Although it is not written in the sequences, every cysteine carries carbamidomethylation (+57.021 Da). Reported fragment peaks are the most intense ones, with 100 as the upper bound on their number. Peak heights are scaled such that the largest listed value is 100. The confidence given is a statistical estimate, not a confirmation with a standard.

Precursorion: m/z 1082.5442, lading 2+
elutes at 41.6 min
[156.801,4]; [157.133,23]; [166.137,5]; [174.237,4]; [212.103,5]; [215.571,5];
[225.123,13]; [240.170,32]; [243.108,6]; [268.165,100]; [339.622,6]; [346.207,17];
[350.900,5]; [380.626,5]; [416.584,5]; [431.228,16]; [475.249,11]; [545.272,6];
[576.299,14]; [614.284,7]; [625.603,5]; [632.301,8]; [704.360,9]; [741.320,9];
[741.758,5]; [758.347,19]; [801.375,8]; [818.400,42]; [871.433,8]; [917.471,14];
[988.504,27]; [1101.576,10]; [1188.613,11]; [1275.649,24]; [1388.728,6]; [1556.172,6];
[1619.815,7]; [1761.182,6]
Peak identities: b2+ at 268.165, y7+ at 818.400, a2+ at 240.170, y9+ at 988.504, y12+ at 1275.649, b7-H2O+ at 758.347, y3+ at 346.207, b3+ at 431.228, y5+ at 576.299, y8+ at 917.471, y11+ at 1188.613, y4+ at 475.249, y10+ at 1101.576, y6+ at 704.360, b5+ at 632.301, b8-H2O+ at 871.433, y7-NH3+ at 801.375, b5-H2O+ at 614.284, y16+ at 1619.815, NQ internal at 243.108, b4+ at 545.272, y13+ at 1388.728
Peptide: (+26)-LQYNSGSISSLAVNQTEAQK [high]
Modified residues: an acetaldehyde adduct on the N-terminus
Calculated monoisotopic mass: 2163.0808 Da
Precursor mass error: -3.2 ppm
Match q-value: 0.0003
Source protein: RND efflux system, outer membrane lipoprotein, NodT family (Fjoh_3226, A5FEY6)
Taxon: Flavobacterium johnsoniae
Measured neutral mass: 2163.074 Da

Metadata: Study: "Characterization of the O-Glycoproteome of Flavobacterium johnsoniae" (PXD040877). organism=Flavobacterium johnsoniae UW101. Conditions of this sample: strain: UW101; extract: SDS-PAGE gel bands, trypsin digest. Proteins were digested with trypsin. Acquisition was done on Orbitrap Fusion Lumos.